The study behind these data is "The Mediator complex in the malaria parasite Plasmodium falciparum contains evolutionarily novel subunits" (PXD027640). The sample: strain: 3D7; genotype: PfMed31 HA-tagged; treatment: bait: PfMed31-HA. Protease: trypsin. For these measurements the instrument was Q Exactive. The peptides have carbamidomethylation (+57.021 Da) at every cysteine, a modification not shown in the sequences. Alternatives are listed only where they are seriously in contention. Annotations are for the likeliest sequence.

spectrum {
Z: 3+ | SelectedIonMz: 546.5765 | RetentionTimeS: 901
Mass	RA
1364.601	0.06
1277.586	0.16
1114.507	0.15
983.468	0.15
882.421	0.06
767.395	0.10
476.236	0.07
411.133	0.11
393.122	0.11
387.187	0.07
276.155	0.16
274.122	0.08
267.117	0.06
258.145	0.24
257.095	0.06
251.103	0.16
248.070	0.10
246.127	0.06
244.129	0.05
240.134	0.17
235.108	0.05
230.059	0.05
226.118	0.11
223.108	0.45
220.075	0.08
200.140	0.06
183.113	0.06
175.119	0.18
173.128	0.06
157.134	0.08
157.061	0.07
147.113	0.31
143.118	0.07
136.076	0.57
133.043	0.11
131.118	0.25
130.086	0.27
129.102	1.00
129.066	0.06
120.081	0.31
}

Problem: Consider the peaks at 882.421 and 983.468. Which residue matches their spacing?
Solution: The residue matching the gap of 101.047 is threonine (T), residue mass 101.048.

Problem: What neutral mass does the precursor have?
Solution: Multiplying (m/z − 1.00728) by 3 gives a neutral mass of 1636.708 Da.

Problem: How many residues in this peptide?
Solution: Its length is 13 residues.

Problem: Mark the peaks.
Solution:
129.102: y1-18
136.076: immonium Y
147.113: y1
130.086: y1-17
258.145: y2-18
276.155: y2
983.468: y8
1114.507: y9
411.133: internal-CSY
393.122: internal-CSY-18
133.043: immonium C(cam)
767.395: y6
274.122: b2
476.236: y4
387.187: y3-18
882.421: y7
246.127: a2
1364.601: y11

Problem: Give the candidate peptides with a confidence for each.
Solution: LCSYMTDKYAEEK [almost certain, 99%]

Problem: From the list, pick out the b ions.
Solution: b2.

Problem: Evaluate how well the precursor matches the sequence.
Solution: Using the theoretical m/z of 546.5777, one obtains an error of -2.2 ppm.